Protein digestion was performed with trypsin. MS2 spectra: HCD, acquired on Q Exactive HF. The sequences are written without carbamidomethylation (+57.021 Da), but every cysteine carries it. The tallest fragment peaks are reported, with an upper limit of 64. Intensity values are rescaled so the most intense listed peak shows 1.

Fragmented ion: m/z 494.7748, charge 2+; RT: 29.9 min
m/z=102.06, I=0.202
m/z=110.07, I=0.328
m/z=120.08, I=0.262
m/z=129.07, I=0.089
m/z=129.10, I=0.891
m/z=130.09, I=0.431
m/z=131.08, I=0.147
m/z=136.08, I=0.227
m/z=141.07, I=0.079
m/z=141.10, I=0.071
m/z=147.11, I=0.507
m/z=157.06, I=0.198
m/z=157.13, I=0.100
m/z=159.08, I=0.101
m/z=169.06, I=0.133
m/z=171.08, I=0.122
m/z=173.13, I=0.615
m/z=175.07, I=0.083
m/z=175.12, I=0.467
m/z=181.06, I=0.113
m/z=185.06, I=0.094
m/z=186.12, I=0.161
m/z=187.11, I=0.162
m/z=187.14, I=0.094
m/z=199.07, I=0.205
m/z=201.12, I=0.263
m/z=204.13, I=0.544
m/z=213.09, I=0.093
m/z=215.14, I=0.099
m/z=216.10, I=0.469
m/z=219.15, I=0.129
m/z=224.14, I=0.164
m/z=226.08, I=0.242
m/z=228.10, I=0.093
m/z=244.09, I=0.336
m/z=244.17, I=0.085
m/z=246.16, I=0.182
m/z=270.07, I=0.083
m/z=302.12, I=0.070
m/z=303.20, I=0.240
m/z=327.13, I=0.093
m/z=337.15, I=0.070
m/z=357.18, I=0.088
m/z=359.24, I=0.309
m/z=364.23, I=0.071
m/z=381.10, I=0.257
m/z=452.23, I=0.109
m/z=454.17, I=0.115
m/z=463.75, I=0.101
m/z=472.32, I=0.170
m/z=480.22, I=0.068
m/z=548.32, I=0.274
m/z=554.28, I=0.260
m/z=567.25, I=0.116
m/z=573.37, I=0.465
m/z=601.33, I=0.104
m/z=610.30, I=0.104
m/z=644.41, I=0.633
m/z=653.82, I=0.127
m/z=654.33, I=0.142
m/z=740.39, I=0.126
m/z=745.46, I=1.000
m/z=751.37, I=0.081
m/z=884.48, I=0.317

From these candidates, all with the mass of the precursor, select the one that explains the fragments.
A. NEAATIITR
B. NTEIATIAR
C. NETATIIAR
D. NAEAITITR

C
b and y ion matches: 3 for A, 5 for B, 8 for C and 1 for D.

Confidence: 0.99
Assignments: 175.12 -> y1, 246.16 -> y2, 359.24 -> y3, 472.32 -> y4, 573.37 -> y5, 644.41 -> y6, 745.46 -> y7, 244.09 -> b2, 364.23 -> y7-H2O^2+, 226.08 -> b2-H2O, 327.13 -> b3-H2O, 216.10 -> a2, 102.06 -> imm(E)